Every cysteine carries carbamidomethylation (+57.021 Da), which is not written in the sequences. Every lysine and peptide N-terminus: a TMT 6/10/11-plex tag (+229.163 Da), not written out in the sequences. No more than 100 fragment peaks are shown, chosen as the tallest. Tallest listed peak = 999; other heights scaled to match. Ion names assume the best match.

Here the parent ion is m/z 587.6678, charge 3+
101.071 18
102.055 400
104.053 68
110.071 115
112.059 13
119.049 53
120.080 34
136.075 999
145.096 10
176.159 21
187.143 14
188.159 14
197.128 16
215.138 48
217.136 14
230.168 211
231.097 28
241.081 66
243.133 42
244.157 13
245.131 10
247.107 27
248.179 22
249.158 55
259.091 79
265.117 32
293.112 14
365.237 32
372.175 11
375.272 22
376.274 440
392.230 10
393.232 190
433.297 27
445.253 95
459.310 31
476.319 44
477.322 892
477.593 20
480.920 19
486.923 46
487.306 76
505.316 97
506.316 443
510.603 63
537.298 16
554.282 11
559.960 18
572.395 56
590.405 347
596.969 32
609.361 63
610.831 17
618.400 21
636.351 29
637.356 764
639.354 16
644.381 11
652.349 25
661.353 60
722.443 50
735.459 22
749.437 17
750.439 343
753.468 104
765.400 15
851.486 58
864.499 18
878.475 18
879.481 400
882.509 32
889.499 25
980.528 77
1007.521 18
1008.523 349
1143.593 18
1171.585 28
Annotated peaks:
376.274	y1 +K
477.322	y2 +T
590.405	y3 +L
753.468	y4 +Y
882.509	y5 +E
393.232	b1 +Y
506.316	b2 +L
637.356	b3 +M
750.439	b4 +I
879.481	b5 +E
1008.523	b6 +E
1171.585	b7 +Y
459.310	y2-H2O
572.395	y3-H2O
735.459	y4-H2O
864.499	y5-H2O
365.237	a1
609.361	a3
722.443	a4
851.486	a5
980.528	a6
1143.593	a7
187.143	internal-LT-CO
197.128	internal-LT-H2O
215.138	internal-LT
217.136	internal-LM-CO
231.097	internal-EE-CO
241.081	internal-EE-H2O
243.133	internal-IE
245.131	internal-LM
259.091	internal-EE
265.117	internal-EY-CO
293.112	internal-EY
372.175	internal-IEE
102.055	E immonium
104.053	M immonium
136.075	Y immonium
230.168	cleaved tag
Best hit: YLMIEEYLTK
Estimated probability: 0.99
PTMs: only the fixed ones; Calculated monoisotopic mass: 1759.9836 Da; Error: -1.1 ppm; Share of listed intensity explained: 84%; Cleavages seen: 9 of 9; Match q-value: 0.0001; Protein: BAG family molecular chaperone regulator 3 (BAG3, O95817); Organism: Homo sapiens; Precursor neutral mass: 1759.982 Da; Order not shown by the fragments: none

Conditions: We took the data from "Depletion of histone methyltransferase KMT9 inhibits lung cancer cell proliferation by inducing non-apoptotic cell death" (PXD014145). Sample origin: Homo sapiens. The study asks what the histone methyltransferase KMT9 does in lung cancer cells. A549 lung adenocarcinoma cells were transfected with control siRNA or siRNA against KMT9alpha (4 replicates each), and proteomes were compared by TMT multiplexing alongside RNA-Seq and functional assays. Experimental condition: strain: A549; material: cells; time: 3 days after transfection; medium: DMEM with 10% fetal calf serum; mixed conditions: siControl and siKMT9alpha knock-down, 4 replicates each. Digest: trypsin. Spectra from Q Exactive, fragmentation method HCD.